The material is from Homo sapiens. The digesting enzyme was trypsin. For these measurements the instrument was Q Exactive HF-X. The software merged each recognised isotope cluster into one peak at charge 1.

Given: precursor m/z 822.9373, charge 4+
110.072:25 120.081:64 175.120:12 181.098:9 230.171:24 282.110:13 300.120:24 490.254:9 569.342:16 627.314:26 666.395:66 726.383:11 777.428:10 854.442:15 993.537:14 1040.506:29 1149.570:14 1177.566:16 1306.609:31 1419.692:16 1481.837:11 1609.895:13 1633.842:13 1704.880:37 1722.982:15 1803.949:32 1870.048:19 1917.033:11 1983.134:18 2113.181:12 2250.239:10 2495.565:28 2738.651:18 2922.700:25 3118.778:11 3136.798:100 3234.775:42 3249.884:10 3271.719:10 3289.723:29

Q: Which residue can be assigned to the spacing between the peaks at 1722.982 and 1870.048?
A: The match is phenylalanine (F): gap 147.066, residue mass 147.068.

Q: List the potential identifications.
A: [TMT6plex]-MEHVQADHELFLQAFEK[TMT6plex]PTQIYR
Certainty: 99%

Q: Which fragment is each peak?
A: 120.08 imm F; 1306.61 b9; 1040.51 b7; 627.31 b3; 110.07 imm H; 230.17 intact tag; 1870.05 y13; 1983.13 y14; 1177.57 b8; 1419.69 b10; 1722.98 y12; 854.44 b5; 1149.57 a8; 1609.90 y11; 175.12 y1; 726.38 b4; 1481.84 y10; 777.43 y6; 490.25 b2

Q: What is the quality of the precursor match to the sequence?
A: Calc. m/z 822.9365, error +1.0 ppm.

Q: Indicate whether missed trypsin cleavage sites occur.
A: No, none.